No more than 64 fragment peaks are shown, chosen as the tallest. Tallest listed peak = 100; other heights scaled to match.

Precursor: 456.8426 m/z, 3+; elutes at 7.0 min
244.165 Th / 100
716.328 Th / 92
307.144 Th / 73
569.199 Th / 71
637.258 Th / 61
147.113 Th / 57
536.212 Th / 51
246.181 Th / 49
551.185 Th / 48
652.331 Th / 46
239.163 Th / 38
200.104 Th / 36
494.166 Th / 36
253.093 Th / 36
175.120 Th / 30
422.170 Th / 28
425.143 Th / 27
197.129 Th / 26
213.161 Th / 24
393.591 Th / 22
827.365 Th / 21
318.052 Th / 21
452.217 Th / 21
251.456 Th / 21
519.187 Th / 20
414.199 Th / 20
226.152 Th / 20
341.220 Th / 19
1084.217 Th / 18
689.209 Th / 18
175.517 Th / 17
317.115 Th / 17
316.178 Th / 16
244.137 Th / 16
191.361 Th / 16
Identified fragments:
147.113 y1
253.093 b2
307.144 y2
422.170 y3
425.143 b4
494.166 b5-18
519.187 y4-17
536.212 y4
551.185 b6-18
569.199 b6
637.258 y5
Matches:
1. HDGDSGYTNDC[Carbamidomethyl]K	almost certain
Mods: carbamidomethylation on C11
Calculated mass: 1367.5048 Da
Precursor error: +0.8 ppm
Explained intensity: 41%
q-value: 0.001
Precursor neutral mass: 1367.506 Da
Order taken from the database: H1-D2, G3-D4, S5-G6

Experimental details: The digesting enzyme was trypsin. These are HCD spectra acquired on Orbitrap Exploris 240.